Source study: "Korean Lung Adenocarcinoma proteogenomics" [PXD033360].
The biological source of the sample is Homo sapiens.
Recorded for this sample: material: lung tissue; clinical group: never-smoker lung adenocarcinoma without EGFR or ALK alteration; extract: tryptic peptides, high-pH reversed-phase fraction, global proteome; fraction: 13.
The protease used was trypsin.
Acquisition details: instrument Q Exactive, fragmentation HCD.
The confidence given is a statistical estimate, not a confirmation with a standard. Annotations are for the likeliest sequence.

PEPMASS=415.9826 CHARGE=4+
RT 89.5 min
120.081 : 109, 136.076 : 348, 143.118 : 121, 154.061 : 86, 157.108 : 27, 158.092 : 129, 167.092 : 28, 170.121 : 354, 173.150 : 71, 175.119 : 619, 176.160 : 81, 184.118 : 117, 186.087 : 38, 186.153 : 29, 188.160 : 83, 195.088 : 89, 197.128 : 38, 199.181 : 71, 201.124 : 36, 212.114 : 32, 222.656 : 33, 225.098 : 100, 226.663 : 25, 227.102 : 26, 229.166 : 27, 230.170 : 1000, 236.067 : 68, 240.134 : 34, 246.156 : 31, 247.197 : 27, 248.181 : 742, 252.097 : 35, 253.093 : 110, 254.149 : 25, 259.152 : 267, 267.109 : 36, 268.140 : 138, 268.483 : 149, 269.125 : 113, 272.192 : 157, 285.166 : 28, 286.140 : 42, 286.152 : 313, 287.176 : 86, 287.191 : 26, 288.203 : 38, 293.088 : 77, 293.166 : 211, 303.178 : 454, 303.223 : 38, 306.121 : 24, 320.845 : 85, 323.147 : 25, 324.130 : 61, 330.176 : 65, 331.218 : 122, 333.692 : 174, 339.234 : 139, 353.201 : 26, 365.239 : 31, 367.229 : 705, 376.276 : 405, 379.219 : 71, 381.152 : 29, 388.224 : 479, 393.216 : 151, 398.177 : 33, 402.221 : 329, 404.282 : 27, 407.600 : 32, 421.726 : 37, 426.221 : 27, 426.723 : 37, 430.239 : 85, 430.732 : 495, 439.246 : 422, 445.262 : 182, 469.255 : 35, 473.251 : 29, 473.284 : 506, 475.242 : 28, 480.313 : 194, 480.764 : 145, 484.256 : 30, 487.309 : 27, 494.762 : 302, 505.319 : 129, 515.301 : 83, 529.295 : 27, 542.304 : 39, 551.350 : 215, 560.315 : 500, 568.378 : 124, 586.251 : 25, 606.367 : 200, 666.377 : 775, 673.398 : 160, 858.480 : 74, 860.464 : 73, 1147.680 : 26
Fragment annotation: 157.108 is y1-H2O; 158.092 is y1-NH3; 167.092 is int. HG-CO; 175.119 is y1; 184.118 is b1 2+; 186.087 is int. GQ; 195.088 is int. HG; 201.124 is int. LS; 225.098 is int. DH-CO; 230.170 is tag ion; 253.093 is int. DH; 268.483 is b5 3+; 285.166 is y2-H2O; 286.152 is y2-NH3; 303.178 is y2; 323.147 is int. HGQ; 324.130 is int. ADH; 330.176 is b7 3+; 333.692 is b4 2+; 339.234 is a1; 367.229 is b1; 381.152 is int. ADHG; 393.216 is b5-H2O 2+; 402.221 is b5 2+; 421.726 is b6-H2O 2+; 430.732 is b6 2+; 473.284 is y4; 480.313 is b2; 494.762 is b7 2+; 542.304 is y5-H2O; 551.350 is b3; 560.315 is y5; 666.377 is b4; 673.398 is y6; 858.480 is y8; 860.464 is b6
Likeliest peptide: [TMT6plex]-HLADHGQLSGIQR - 0.99
Formula: C68[13C]4H118N23[15N]O21; Theoretical neutral mass: 1659.9008 Da; Bonds covered: 11 of 12; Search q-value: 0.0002; Order not shown by the fragments: G10-I11